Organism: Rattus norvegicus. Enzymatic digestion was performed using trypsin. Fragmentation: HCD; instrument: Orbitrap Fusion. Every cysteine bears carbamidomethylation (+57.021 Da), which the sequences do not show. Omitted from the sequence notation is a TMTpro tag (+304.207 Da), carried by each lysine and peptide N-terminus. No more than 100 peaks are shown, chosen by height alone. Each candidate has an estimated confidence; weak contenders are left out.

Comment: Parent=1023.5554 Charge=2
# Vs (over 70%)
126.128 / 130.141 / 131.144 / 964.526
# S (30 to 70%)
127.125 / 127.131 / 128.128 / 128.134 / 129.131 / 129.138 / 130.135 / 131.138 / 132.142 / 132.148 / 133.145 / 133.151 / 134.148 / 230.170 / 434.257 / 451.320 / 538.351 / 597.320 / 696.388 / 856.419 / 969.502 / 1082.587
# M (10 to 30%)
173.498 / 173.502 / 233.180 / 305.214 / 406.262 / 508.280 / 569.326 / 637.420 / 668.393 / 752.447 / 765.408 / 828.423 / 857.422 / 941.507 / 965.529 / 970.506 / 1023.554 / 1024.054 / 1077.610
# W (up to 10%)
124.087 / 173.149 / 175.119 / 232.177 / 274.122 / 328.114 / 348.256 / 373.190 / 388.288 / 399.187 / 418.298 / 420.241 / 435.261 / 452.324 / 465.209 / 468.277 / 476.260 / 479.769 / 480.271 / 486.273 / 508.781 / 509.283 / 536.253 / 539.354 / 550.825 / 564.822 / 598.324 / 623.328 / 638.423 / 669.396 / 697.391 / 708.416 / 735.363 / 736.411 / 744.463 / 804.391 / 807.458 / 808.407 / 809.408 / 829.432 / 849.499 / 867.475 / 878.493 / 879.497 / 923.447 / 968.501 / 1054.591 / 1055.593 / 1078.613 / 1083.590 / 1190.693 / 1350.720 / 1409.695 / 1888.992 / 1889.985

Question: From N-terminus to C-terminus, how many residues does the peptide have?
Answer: Its length is 12 residues.

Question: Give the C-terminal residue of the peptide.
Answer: Residue: lysine (K).

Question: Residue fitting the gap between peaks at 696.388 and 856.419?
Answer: The gap comes to 160.031. The residue that fits is cysteine (C) with carbamidomethylation, residue mass 160.031.

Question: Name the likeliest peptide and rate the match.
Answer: EYVCLLPDDVSK (0.99)

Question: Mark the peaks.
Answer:
126.13: reporter
127.13: reporter
127.13: reporter
128.13: reporter
128.13: reporter
129.13: reporter
129.14: reporter
130.14: reporter
130.14: reporter
131.14: reporter
131.14: reporter
132.14: reporter
132.15: reporter
133.15: reporter
133.15: reporter
134.15: reporter
274.12: internal CL
305.21: whole tag
328.11: internal PDD
373.19: internal VCL
406.26: a1
434.26: b1
435.26: b1 M+1
451.32: y1
452.32: y1 M+1
486.27: internal VCLL
536.25: internal YVCL
538.35: y2
539.35: y2 M+1
569.33: a2
597.32: b2
598.32: b2 M+1
637.42: y3
638.42: y3 M+1
668.39: a3
669.40: a3 M+1
696.39: b3
697.39: b3 M+1
752.45: y4
828.42: a4
829.43: a4 M+1
856.42: b4
857.42: b4 M+1
867.48: y5
941.51: a5
964.53: y6
965.53: y6 M+1
969.50: b5
970.51: b5 M+1
1023.55: precursor++
1024.05: precursor++ M+1
1054.59: a6
1055.59: a6 M+1
1077.61: y7
1078.61: y7 M+1
1082.59: b6
1083.59: b6 M+1
1190.69: y8
1350.72: y9
1409.70: b9

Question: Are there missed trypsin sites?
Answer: There are none.